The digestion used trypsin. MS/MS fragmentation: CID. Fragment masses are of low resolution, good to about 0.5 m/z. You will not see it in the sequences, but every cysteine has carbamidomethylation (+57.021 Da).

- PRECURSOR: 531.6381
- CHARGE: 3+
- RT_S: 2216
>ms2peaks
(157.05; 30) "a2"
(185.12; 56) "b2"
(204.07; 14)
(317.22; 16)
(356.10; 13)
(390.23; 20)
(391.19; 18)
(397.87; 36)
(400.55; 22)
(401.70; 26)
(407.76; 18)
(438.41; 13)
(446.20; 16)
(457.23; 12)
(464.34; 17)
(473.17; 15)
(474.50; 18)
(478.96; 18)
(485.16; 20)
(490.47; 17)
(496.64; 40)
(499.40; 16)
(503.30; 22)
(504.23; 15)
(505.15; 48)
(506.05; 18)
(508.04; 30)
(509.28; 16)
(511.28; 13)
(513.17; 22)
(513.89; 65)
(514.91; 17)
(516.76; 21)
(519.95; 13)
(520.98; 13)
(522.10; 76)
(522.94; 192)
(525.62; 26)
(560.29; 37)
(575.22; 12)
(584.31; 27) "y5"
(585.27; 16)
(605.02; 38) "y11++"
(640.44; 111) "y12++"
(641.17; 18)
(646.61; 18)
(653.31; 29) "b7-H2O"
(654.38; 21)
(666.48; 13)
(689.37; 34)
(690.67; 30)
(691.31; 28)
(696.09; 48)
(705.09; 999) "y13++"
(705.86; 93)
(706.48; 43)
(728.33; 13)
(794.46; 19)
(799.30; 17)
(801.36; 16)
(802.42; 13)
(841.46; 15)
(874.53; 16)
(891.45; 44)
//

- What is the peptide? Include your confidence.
  1. AIEANDGKPLPLVQK (prob. 99%)

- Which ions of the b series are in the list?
  b2.

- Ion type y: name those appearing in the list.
  y5, y11, y12 and y13.